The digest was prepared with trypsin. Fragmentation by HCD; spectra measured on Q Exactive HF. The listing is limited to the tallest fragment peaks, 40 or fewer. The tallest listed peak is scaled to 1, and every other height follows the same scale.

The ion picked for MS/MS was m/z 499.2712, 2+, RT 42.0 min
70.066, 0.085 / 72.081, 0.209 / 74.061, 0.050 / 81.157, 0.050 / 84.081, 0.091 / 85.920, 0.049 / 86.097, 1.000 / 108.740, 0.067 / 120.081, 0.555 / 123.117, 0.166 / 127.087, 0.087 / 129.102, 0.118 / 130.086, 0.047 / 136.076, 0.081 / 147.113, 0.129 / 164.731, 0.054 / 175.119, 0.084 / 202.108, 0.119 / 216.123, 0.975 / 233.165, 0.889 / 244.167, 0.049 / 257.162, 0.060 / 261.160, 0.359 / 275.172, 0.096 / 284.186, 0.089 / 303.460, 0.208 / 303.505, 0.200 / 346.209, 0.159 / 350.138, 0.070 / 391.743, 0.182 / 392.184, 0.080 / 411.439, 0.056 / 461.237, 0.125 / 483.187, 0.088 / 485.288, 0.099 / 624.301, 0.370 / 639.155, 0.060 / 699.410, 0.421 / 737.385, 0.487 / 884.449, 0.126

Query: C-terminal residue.
K, that is, lysine.

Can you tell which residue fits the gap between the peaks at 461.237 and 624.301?
The step is 163.064; tyrosine (Y) has residue mass 163.063 and matches it.

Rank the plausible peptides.
1. LFIYDAQK, 0.99

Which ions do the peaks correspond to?
86.097 L/I immonium | 233.165 a2 | 120.081 F immonium | 737.385 y6 | 624.301 y5 | 261.160 b2 | 346.209 y3 | 147.113 y1 | 884.449 y7 | 461.237 y4 | 129.102 y1-H2O | 275.172 y2 | 84.081 K-NH3 immonium | 136.076 Y immonium | 392.184 internal-IYD | 350.138 internal-YDA | 257.162 y2-H2O | 130.086 y1-NH3

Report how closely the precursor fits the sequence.
The calculated m/z comes out at 499.2713, for an error of -0.2 ppm.

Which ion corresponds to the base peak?
m/z 86.097 represents L/I immonium, namely the immonium ion of leucine or isoleucine.

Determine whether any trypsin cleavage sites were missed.
No.

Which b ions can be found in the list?
b2.